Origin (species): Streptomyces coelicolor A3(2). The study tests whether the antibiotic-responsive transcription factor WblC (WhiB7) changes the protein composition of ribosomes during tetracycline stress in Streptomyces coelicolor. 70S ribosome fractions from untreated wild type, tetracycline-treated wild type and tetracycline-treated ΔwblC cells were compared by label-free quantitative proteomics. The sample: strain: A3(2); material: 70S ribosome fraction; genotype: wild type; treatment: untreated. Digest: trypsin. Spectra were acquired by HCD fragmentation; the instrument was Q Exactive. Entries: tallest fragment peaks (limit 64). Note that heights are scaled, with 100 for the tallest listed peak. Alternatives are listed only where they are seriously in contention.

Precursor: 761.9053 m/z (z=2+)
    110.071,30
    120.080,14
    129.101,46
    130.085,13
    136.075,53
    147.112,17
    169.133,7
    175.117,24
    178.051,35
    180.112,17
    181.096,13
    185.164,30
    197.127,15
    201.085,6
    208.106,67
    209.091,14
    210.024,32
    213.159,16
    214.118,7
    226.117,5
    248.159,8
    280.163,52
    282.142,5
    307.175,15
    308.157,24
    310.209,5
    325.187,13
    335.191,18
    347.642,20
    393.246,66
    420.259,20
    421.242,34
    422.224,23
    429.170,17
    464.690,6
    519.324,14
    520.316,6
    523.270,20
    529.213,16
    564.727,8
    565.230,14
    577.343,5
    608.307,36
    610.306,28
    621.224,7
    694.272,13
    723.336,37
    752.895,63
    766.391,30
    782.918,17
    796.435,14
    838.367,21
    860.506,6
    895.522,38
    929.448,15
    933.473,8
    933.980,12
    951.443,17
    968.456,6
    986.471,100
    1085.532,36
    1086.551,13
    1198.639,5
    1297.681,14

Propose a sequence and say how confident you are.
QPVLVGYGVSTSSTK (0.99)

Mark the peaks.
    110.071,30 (?)
    120.080,14 (?)
    129.101,46 (y1-H2O)
    130.085,13 (y1-NH3)
    136.075,53 (imm. Y)
    147.112,17 (y1)
    169.133,7 (int. PV-CO)
    175.117,24 (?)
    178.051,35 (?)
    180.112,17 (?)
    181.096,13 (?)
    185.164,30 (int. VL-CO)
    197.127,15 (int. PV)
    201.085,6 (?)
    208.106,67 (b2-H2O)
    209.091,14 (b2-NH3)
    210.024,32 (?)
    213.159,16 (int. VL)
    214.118,7 (?)
    226.117,5 (b2)
    248.159,8 (y2)
    280.163,52 (?)
    282.142,5 (?)
    307.175,15 (b3-H2O)
    308.157,24 (b3-NH3)
    310.209,5 (int. PVL)
    325.187,13 (b3)
    335.191,18 (y3)
    347.642,20 (?)
    393.246,66 (?)
    420.259,20 (b4-H2O)
    421.242,34 (b4-NH3)
    422.224,23 (y4)
    429.170,17 (?)
    464.690,6 (?)
    519.324,14 (b5-H2O)
    520.316,6 (b5-NH3)
    523.270,20 (y5)
    529.213,16 (?)
    564.727,8 (?)
    565.230,14 (?)
    577.343,5 (?)
    608.307,36 (?)
    610.306,28 (y6)
    621.224,7 (?)
    694.272,13 (?)
    723.336,37 (?)
    752.895,63 (prec-H2O 2+)
    766.391,30 (y8)
    782.918,17 (?)
    796.435,14 (b8-H2O)
    838.367,21 (?)
    860.506,6 (?)
    895.522,38 (?)
    929.448,15 (y9)
    933.473,8 (?)
    933.980,12 (?)
    951.443,17 (?)
    968.456,6 (y10-H2O)
    986.471,100 (y10)
    1085.532,36 (y11)
    1086.551,13 (?)
    1198.639,5 (y12)
    1297.681,14 (y13)

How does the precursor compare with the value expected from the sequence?
We calculate m/z 761.9092, so the error is -5.1 ppm.

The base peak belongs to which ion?
At m/z 986.471: y10, corresponding to the last 10 residues (GYGVSTSSTK), charge 1+.

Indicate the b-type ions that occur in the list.
b2 and b3.

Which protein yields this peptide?
Dihydrolipoamide acetyltransferase component of pyruvate dehydrogenase complex (bkdC1, Q9XA62), residues 107 to 121.